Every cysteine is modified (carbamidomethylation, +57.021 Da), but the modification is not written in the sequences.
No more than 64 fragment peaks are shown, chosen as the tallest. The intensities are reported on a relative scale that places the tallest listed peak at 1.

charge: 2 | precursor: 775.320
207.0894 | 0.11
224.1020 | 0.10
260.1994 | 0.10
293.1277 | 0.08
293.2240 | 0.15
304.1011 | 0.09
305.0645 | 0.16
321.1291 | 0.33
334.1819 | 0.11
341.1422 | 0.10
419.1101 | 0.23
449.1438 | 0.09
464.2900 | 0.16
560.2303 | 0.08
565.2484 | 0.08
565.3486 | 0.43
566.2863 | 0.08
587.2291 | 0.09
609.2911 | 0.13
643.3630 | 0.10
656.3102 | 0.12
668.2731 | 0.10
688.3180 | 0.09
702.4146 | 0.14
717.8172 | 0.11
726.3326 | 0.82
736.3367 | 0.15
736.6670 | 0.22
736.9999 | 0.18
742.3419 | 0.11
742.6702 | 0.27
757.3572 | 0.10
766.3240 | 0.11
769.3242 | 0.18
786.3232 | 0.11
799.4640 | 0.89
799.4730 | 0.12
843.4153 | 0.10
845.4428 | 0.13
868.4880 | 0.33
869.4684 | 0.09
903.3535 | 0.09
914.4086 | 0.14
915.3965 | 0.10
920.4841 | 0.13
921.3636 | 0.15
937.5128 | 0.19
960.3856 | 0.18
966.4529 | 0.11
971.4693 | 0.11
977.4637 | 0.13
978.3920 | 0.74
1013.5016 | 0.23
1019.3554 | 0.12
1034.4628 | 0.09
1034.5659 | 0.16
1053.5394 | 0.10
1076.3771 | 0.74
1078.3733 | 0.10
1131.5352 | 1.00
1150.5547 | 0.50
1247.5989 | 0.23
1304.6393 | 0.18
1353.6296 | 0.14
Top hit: S[+79.9663]HNPGGPDEDFGIK
Certainty: moderate
Measured neutral mass: 1548.625 Da
Fragment matches:
ion	m/z
y2	260.1994
y4	464.2900
y9	977.4637
y11	1131.5352
b2	305.0645
b3	419.1101
b2-H3PO4	207.0894
b3-H3PO4	321.1291
precursor-H3PO4^2+	726.3326
precursor-H2O^2+	766.3240

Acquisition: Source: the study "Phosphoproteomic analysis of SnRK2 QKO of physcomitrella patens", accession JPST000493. Recorded for this sample: organism: Physcomitrella patens. Enzyme: trypsin. Tandem mass spectra were obtained on TripleTOF 5600.